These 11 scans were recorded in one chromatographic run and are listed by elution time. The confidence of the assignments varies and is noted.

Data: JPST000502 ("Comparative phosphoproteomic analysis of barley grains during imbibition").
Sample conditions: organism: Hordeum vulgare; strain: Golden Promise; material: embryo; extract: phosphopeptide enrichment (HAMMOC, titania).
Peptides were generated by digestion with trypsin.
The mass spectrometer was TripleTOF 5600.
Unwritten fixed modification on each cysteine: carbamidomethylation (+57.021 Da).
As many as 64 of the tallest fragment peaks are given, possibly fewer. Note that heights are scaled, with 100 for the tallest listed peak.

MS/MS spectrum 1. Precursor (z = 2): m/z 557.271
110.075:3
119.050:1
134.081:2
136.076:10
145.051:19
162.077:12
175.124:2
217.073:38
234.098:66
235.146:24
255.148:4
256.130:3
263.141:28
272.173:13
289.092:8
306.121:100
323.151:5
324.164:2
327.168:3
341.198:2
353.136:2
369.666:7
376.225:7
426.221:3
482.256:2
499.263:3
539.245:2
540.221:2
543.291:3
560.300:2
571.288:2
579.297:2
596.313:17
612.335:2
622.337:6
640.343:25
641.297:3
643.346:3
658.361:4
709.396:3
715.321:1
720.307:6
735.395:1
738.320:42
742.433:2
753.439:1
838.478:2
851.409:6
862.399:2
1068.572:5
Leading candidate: VYIPTTS[Phospho]PR
Certainty: 95%
Modifications: phosphorylation on S7 | Formula: C47H77N12O17P | Calculated mass: 1112.5267 Da | Order not shown by the fragments: V1-Y2, P4-T5, T6-S7, P8-R9
Matched peaks: 272.173 y2; 540.221 y4; 738.320 y6; 369.666 y6²⁺; 851.409 y7; 263.141 b2; 376.225 b3; 255.148 y2-NH3; 341.198 y3-H3PO4; 543.291 y5-H3PO4; 640.343 y6-H3PO4; 720.307 y6-H2O; 235.146 a2; 136.076 imm Y

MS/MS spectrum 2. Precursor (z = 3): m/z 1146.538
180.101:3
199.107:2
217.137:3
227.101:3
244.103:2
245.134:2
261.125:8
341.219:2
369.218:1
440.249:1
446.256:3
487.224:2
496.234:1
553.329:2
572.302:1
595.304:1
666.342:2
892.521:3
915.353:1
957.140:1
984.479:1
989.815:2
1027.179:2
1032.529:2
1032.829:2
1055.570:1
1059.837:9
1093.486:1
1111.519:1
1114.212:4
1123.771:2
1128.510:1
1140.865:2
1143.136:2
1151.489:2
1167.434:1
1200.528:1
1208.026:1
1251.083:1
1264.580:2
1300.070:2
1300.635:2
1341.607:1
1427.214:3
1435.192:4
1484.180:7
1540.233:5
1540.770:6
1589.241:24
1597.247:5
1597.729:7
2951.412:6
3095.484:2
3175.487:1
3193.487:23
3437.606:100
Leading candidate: LMPEPTAVALLYAQQQQQLM[Oxidation]HDNMGS[Phospho]GIEK
Certainty: 85%
Other possibilities: another sequence or form (15%)
Modifications: oxidation on M20 and phosphorylation on S26 | Formula: C144H234N39O50PS3 | Calculated mass: 3436.5867 Da | Order not shown by the fragments: L1-M2, P3-E4, P5-V8, Y12-M20, H21-D22, N23-S26, G27-K30
Matched peaks: 446.256 y4; 915.353 y8; 1167.434 y10; 1151.489 y19²⁺; 1208.026 y20²⁺; 1264.580 y21²⁺; 1300.070 y22²⁺; 1484.180 y26²⁺; 3193.487 y28; 1597.247 y28²⁺; 245.134 b2; 572.302 y6-H3PO4; 1251.083 y22-H3PO4²⁺; 1300.635 y23-H3PO4²⁺; 1435.192 y26-H3PO4²⁺; 3095.484 y28-H3PO4; 3175.487 y28-H2O; 2951.412 b27-H3PO4; 217.137 a2; 1140.865 precursor-NH3³⁺; 3437.606 precursor; 440.249 internal-PTAVA; 595.304 internal-PEPTAV

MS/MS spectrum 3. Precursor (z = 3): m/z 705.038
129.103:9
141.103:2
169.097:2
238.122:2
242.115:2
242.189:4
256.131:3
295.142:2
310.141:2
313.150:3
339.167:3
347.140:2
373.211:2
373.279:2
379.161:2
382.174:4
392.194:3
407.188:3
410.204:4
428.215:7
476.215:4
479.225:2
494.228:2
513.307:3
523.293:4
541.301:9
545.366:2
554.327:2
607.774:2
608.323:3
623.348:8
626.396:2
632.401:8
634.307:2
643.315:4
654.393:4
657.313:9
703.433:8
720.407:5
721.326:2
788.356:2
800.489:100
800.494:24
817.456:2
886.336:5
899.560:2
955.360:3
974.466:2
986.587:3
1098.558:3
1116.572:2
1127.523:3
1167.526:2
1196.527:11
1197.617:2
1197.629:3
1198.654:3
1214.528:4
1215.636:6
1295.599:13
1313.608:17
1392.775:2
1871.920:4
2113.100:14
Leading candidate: KLPSQS[Phospho]PPPDSVPASTALIK
Certainty: 95%
Modifications: phosphorylation on S6 | Formula: C91H154N23O32P | Calculated mass: 2112.0868 Da | Order not shown by the fragments: K1-L2, P3-Q5, P9-D10, T16-A17, L18-K20
Matched peaks: 373.279 y3; 545.366 y5; 632.401 y6; 703.433 y7; 800.489 y8; 899.560 y9; 986.587 y10; 1198.654 y12; 1392.775 y14; 1871.920 y18; 242.189 b2; 554.327 b5; 721.326 b6; 1127.523 b10; 1214.528 b11; 607.774 b11²⁺; 1313.608 b12; 657.313 b12²⁺; 129.103 y1-H2O; 623.348 b6-H3PO4; 720.407 b7-H3PO4; 817.456 b8-H3PO4; 1116.572 b11-H3PO4; 1196.527 b11-H2O; 1215.636 b12-H3PO4; 1295.599 b12-H2O; 608.323 b12-H3PO4²⁺; 2113.100 precursor; 141.103 internal-PA-CO; 169.097 internal-PA; 256.131 internal-PAS; 295.142 internal-PSQ-H2O; 310.141 internal-PPD; 313.150 internal-PSQ; 373.211 internal-STAL; 428.215 internal-PASTA; 494.228 internal-PPPDS; 541.301 internal-PASTAL

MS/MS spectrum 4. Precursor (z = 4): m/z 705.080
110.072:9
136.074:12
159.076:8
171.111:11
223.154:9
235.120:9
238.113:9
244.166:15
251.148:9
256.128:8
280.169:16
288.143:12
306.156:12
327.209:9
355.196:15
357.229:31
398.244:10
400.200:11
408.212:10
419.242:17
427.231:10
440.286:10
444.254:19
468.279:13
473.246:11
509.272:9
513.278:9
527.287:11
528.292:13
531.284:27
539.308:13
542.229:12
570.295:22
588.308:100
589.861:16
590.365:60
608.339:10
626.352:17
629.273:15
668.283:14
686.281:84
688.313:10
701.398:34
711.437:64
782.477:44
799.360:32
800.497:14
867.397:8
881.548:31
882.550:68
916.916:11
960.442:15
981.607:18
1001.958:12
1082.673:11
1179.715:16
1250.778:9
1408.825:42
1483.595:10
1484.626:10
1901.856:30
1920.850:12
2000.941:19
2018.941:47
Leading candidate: APHLPGNQNNESTHTYASVIGSSLS[Phospho]R
Certainty: 85%
Other possibilities: another sequence or form (15%)
Modifications: phosphorylation on S25 | Formula: C115H182N37O44P | Calculated mass: 2816.2879 Da | Order not shown by the fragments: A1-H3, P5-Q8, N9-A17, S23-R26
Matched peaks: 542.229 y4; 629.273 y5; 686.281 y6; 799.360 y7; 1001.958 y18²⁺; 306.156 b3; 419.242 b4; 408.212 b8²⁺; 916.916 b17²⁺; 960.442 b18²⁺; 2018.941 b19; 357.229 y3-H3PO4; 444.254 y4-H3PO4; 531.284 y5-H3PO4; 588.308 y6-H3PO4; 668.283 y6-H2O; 701.398 y7-H3PO4; 288.143 b3-H2O; 1901.856 b18-H2O; 2000.941 b19-H2O; 223.154 internal-HL-CO; 235.120 internal-PH; 251.148 internal-HL; 110.072 imm H; 136.074 imm Y
Likely also present: SAAPTVVAPSAVLPK [z=2] - 159.076 b2; 244.166 y2; 527.287 b6; 626.352 b7; 711.437 y7; 782.477 y8; 881.548 y9

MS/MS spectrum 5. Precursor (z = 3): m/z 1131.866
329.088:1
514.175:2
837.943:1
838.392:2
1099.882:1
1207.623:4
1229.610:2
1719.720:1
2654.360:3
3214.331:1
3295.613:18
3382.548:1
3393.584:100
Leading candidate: [Acetyl]-ASS[Phospho]DEKPVPTPASTGGDGGPAGKPTTTSTMLLDK
Certainty: 30%
Other possibilities: [Acetyl]-AS[Phospho]SDEKPVPTPASTGGDGGPAGKPTTTSTMLLDK (30%); another sequence or form (40%)
Matched peaks (first sequence): 1207.623 y11; 837.943 y17²⁺; 1229.610 y26²⁺; 2654.360 y28; 1719.720 b17; 514.175 b5-H3PO4; 838.392 b8-H3PO4; 3393.584 precursor

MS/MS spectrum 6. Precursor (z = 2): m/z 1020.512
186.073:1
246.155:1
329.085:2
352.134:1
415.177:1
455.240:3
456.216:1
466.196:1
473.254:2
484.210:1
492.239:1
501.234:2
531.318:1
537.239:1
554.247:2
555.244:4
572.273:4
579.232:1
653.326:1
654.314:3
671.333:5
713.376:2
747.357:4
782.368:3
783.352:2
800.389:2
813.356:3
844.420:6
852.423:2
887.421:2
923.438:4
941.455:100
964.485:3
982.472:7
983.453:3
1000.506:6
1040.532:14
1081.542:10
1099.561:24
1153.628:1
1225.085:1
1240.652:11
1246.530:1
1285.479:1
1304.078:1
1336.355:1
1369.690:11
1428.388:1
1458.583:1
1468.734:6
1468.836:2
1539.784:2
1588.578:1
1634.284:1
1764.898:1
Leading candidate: SENGLAVESIVPPPASSEEK
Certainty: 99%
Modifications: none | Formula: C87H142N22O34 | Calculated mass: 2039.0059 Da | Order not shown by the fragments: S1-L5, P14-S16, S17-E18, E19-K20
Matched peaks: 492.239 y4; 747.357 y7; 844.420 y8; 941.455 y9; 1040.532 y10; 1153.628 y11; 1240.652 y12; 1369.690 y13; 1468.734 y14; 1539.784 y15; 501.234 b5; 572.273 b6; 671.333 b7; 800.389 b8; 887.421 b9; 1000.506 b10; 1099.561 b11; 1764.898 b18; 923.438 y9-H2O; 484.210 b5-NH3; 554.247 b6-H2O; 555.244 b6-NH3; 653.326 b7-H2O; 654.314 b7-NH3; 782.368 b8-H2O; 783.352 b8-NH3; 982.472 b10-H2O; 983.453 b10-NH3; 1081.542 b11-H2O

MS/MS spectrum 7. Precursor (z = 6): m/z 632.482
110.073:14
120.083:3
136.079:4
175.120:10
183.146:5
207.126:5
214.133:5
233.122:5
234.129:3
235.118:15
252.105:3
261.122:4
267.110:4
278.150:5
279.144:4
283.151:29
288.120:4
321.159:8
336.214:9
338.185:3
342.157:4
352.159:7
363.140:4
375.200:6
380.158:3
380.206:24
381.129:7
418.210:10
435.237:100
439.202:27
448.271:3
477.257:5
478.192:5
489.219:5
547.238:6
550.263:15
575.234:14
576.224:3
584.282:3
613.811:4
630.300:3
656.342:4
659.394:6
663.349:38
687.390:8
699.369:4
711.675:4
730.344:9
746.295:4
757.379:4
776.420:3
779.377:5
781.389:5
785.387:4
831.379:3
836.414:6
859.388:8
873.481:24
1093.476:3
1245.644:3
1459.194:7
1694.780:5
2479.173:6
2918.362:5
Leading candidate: RGS[Phospho]PPPIPHENHMLPHLHVDHPPPM[Oxidation]PLLDPYR
Certainty: 75%
Other possibilities: RGS[Phospho]PPPIPHENHM[Oxidation]LPHLHVDHPPPMPLLDPYR (15%)
Matched peaks (first sequence): 175.120 y1; 338.185 y2; 435.237 y3; 550.263 y4; 663.349 y5; 776.420 y6; 873.481 y7; 656.342 y11²⁺; 214.133 b2; 381.129 b3; 575.234 b5; 288.120 b5²⁺; 2479.173 b21; 1459.194 b25²⁺; 321.159 y2-NH3; 418.210 y3-NH3; 283.151 b3-H3PO4; 380.206 b4-H3PO4; 477.257 b5-H3PO4; 687.390 b7-H3PO4; 547.238 a5; 207.126 internal-PH-CO; 235.118 internal-PH; 261.122 internal-PY; 267.110 internal-HE; 439.202 internal-PPPM[Oxidation]; 489.219 internal-HVDH; 699.369 internal-PLLDPY; 110.073 imm H

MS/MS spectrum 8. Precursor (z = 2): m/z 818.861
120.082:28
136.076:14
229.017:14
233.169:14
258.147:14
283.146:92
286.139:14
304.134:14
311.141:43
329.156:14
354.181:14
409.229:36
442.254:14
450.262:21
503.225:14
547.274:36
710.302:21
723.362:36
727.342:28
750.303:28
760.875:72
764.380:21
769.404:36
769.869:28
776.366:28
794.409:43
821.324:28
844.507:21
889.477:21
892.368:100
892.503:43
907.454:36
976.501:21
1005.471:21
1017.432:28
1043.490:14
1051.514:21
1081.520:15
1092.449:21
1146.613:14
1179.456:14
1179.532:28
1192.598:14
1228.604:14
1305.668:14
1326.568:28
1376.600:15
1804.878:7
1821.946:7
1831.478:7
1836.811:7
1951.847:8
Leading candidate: YFFSSLAASSS[Phospho]PHR
Certainty: 85%
Other possibilities: YFFSSLAASS[Phospho]SPHR (10%); YFFSSLAAS[Phospho]SSPHR (5%)
Modifications: phosphorylation on S11 | Formula: C71H102N19O24P | Calculated mass: 1635.7083 Da | Order not shown by the fragments: Y1-F2, S9-S11, P12-R14
Matched peaks (first sequence): 409.229 y3; 750.303 y6; 821.324 y7; 892.368 y8; 1005.471 y9; 503.225 y9²⁺; 1179.532 y11; 1326.568 y12; 311.141 b2; 723.362 y7-H3PO4; 1081.520 y11-H3PO4; 1228.604 y12-H3PO4; 727.342 b6-H2O; 1043.490 b10-H2O; 283.146 a2; 769.869 precursor-H3PO4²⁺; 120.082 imm F; 136.076 imm Y

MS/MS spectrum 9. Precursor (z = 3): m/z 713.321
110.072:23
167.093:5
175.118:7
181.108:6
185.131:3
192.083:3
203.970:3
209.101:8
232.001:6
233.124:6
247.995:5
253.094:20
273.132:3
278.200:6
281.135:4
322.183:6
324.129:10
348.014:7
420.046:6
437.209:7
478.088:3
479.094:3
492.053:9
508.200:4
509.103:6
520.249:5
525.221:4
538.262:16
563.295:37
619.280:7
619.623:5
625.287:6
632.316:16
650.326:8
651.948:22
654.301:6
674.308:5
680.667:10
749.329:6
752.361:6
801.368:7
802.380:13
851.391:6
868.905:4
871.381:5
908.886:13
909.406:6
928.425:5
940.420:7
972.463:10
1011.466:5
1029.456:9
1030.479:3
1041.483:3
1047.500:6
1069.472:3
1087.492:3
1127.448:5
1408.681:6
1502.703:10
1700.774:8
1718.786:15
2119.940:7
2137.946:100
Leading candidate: LAHDTPYGRPANDS[Phospho]PYQR
Certainty: 90%
Modifications: phosphorylation on S14 | Formula: C89H133N28O32P | Calculated mass: 2136.9378 Da | Order not shown by the fragments: L1-A2, P6-R9, P10-D13, P15-Q17
Matched peaks: 175.118 y1; 563.295 y4; 1127.448 y9; 908.886 y15²⁺; 651.948 y16³⁺; 185.131 b2; 322.183 b3; 437.209 b4; 538.262 b5; 1408.681 b13; 632.316 y5-H3PO4; 1029.456 y9-H3PO4; 1502.703 y13-H3PO4; 802.380 y14-H3PO4²⁺; 1718.786 y15-H3PO4; 928.425 y16-H3PO4²⁺; 520.249 b5-H2O; 680.667 precursor-H3PO4³⁺; 1069.472 precursor²⁺; 2137.946 precursor; 324.129 internal-AHD; 110.072 imm H

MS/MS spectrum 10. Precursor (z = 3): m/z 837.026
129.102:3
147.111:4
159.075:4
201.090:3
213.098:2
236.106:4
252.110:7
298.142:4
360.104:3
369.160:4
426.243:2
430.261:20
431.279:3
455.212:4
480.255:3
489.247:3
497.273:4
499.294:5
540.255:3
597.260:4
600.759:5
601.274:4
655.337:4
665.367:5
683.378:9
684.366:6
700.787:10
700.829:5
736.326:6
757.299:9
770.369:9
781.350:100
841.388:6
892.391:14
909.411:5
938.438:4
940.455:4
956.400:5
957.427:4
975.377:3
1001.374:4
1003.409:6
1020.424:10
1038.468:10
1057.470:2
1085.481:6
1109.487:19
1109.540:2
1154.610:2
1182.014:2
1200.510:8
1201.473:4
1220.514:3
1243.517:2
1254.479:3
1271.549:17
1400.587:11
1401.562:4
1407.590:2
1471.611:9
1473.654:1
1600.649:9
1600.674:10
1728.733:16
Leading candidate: KAPEASADADEDAEAEQPSS[Phospho]PSVK
Certainty: 98%
Modifications: phosphorylation on S20 | Formula: C99H158N27O47P | Calculated mass: 2508.0541 Da | Order not shown by the fragments: K1-E4, S6-A7, A9-E11, P18-S19, P21-V23
Matched peaks: 147.111 y1; 430.261 y4; 597.260 y5; 781.350 y7; 909.411 y8; 455.212 y8²⁺; 1038.468 y9; 1109.487 y10; 426.243 b4; 497.273 b5; 655.337 b7; 770.369 b8; 1085.481 b11; 1200.510 b12; 600.759 b12²⁺; 1271.549 b13; 1400.587 b14; 700.787 b14²⁺; 1471.611 b15; 736.326 b15²⁺; 1600.649 b16; 1728.733 b17; 129.102 y1-H2O; 499.294 y5-H3PO4; 683.378 y7-H3PO4; 892.391 y8-NH3; 940.455 y9-H3PO4; 1020.424 y9-H2O; 1220.514 y11-H2O; 1407.590 y13-NH3; 938.438 b10-H2O; 159.075 internal-AS; 298.142 internal-APE; 360.104 internal-DED

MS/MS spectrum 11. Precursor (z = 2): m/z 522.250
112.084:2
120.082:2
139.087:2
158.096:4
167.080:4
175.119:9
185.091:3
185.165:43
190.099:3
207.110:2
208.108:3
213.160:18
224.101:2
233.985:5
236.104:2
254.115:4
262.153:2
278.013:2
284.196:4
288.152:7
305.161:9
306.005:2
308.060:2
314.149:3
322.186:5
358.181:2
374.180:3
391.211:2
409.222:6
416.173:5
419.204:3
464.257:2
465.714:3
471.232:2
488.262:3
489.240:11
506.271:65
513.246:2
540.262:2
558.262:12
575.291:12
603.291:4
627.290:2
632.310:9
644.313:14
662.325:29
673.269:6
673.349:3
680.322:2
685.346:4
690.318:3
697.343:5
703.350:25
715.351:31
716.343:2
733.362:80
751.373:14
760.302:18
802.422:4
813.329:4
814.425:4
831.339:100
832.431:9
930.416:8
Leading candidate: LVASS[Phospho]PSFR
Certainty: 99%
Modifications: phosphorylation on S5 | Formula: C43H71N12O16P | Calculated mass: 1042.4849 Da | Order not shown by the fragments: none
Matched peaks: 175.119 y1; 322.186 y2; 409.222 y3; 506.271 y4; 673.269 y5; 760.302 y6; 831.339 y7; 416.173 y7²⁺; 930.416 y8; 465.714 y8²⁺; 213.160 b2; 284.196 b3; 305.161 y2-NH3; 391.211 y3-H2O; 488.262 y4-H2O; 489.240 y4-NH3; 575.291 y5-H3PO4; 288.152 y5-H3PO4²⁺; 662.325 y6-H3PO4; 733.362 y7-H3PO4; 813.329 y7-H2O; 832.431 y8-H3PO4; 185.165 a2; 513.246 precursor-H2O²⁺; 167.080 internal-PS-H2O; 185.091 internal-PS; 120.082 imm F